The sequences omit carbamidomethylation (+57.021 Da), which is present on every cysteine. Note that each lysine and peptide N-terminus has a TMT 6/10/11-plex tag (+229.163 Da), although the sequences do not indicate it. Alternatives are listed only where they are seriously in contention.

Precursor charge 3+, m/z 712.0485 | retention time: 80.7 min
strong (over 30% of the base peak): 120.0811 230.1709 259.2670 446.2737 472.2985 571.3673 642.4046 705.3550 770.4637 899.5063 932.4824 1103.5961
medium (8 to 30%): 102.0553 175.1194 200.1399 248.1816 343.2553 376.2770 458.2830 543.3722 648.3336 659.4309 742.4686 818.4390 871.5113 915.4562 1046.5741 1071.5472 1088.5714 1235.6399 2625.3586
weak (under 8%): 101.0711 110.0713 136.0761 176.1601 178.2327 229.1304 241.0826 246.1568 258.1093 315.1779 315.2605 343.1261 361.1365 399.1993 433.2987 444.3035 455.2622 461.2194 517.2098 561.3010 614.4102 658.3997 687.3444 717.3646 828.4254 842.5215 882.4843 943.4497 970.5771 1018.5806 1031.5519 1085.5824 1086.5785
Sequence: LEVAQEFGVNLGSDTVAR
Assignment confidence: 0.99
Formula: C90[13C]4H153N24[15N]O31
Calculated mass: 2133.1269 Da
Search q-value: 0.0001
Protein: Small, acid-soluble spore protein D (sspD, P04833)
Residues: 21-38
Measured neutral mass: 2133.124 Da
Order not fixed by the main ion series: T15-V16
Peaks accounted for: y1 (175.1194); y2 (246.1568); y4 (446.2737); y5 (561.3010); y6 (648.3336); y7 (705.3550); y8 (818.4390); y9 (932.4824); y10 (1031.5519); y11 (1088.5714); y12 (1235.6399); b1 (343.2553); b2 (472.2985); b3 (571.3673); b4 (642.4046); b5 (770.4637); b6 (899.5063); b7 (1046.5741); b8 (1103.5961); y2-NH3 (229.1304); y7-H2O (687.3444); y9-NH3 (915.4562); y11-NH3 (1071.5472); b6-NH3 (882.4843); b8-H2O (1085.5824); b8-NH3 (1086.5785); a1 (315.2605); a2 (444.3035); a3 (543.3722); a4 (614.4102); a5 (742.4686); a6 (871.5113); a7 (1018.5806); internal-QE (258.1093); internal-GSDT (361.1365); imm(Q) (101.0711); imm(E) (102.0553); imm(F) (120.0811); cleaved tag (230.1709)

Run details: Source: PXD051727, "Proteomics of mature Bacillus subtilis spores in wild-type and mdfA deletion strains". Source species: Bacillus subtilis PY79. Conditions of this sample: strain: PY79; material: mature spores; extract: high pH reversed-phase peptide fraction; fraction: 4. Proteins were proteolysed with trypsin. Spectra from Orbitrap Fusion.